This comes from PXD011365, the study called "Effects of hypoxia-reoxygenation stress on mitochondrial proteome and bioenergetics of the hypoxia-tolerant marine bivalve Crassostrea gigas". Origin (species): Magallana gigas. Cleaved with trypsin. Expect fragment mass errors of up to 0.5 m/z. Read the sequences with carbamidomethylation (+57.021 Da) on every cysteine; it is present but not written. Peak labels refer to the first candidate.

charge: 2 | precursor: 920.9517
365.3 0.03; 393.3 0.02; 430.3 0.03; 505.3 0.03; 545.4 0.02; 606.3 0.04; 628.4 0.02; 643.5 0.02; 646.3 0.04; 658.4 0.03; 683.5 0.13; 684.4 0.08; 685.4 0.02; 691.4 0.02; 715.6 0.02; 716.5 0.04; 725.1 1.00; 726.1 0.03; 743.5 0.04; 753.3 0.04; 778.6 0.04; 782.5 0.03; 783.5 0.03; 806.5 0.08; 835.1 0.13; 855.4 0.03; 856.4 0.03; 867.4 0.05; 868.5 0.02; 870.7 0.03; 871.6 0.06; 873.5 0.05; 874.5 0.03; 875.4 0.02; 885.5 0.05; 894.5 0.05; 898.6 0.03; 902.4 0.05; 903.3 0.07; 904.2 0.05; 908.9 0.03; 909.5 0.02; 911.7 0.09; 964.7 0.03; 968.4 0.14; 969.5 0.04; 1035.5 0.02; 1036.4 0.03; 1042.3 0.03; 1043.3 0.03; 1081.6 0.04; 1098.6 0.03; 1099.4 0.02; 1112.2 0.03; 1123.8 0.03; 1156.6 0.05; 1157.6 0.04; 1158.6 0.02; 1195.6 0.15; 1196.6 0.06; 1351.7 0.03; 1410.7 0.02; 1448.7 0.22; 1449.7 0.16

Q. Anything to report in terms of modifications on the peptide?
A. Negative.

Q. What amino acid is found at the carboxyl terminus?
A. The residue is arginine (R).

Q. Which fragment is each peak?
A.
m/z 505.3: y4
m/z 606.3: y5
m/z 753.3: y6
m/z 867.4: y7
m/z 968.4: y8
m/z 1081.6: y9
m/z 1195.6: y10
m/z 1351.7: y12
m/z 1448.7: y13
m/z 725.1: y13++
m/z 806.5: y14++
m/z 835.1: y15++
m/z 646.3: b7
m/z 873.5: b9
m/z 628.4: b7-H2O
m/z 855.4: b9-H2O
m/z 911.7: prec-H2O++
m/z 868.5: y7 iso1
m/z 874.5: b9 iso1
m/z 969.5: y8 iso1
m/z 1196.6: y10 iso1
m/z 1449.7: y13 iso1

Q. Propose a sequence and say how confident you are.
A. TAGYPGVNITNFTGSWR
Assignment confidence: 99%

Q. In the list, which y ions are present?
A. y4, y5, y6, y7, y8, y9, y10, y12, y13, y14 and y15.

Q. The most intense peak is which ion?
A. m/z 725.1 is labelled y13++, which refers to the last 13 residues (PGVNITNFTGSWR), charge 2+.